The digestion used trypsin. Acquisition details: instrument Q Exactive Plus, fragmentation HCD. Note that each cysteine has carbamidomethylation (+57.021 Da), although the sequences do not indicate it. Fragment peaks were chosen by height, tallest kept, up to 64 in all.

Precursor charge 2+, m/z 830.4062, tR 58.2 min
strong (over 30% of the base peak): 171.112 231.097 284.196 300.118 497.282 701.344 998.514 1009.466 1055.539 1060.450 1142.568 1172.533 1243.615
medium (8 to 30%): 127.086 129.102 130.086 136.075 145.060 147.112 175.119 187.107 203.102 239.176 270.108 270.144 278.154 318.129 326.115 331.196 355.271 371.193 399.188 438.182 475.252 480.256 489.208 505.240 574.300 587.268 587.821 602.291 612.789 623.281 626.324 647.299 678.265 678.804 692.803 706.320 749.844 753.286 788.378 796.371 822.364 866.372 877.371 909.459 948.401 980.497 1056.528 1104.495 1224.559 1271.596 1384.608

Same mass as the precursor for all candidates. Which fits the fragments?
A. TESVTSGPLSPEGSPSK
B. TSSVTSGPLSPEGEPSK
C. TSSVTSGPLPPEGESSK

Answer: A
Ion matches (b and y): 12 for A, 2 for B and 1 for C.

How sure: near certain, 99%
Matched peaks: 147.112 y1; 331.196 y3; 475.252 y5; 701.344 y7; 788.378 y8; 998.514 y10; 1055.539 y11; 1142.568 y12; 1243.615 y13; 231.097 b2; 318.129 b3; 1056.528 b11; 129.102 y1-H2O; 130.086 y1-NH3; 980.497 y10-H2O; 300.118 b3-H2O; 399.188 b4-H2O; 587.268 b6-H2O; 1224.559 b13-H2O; 203.102 a2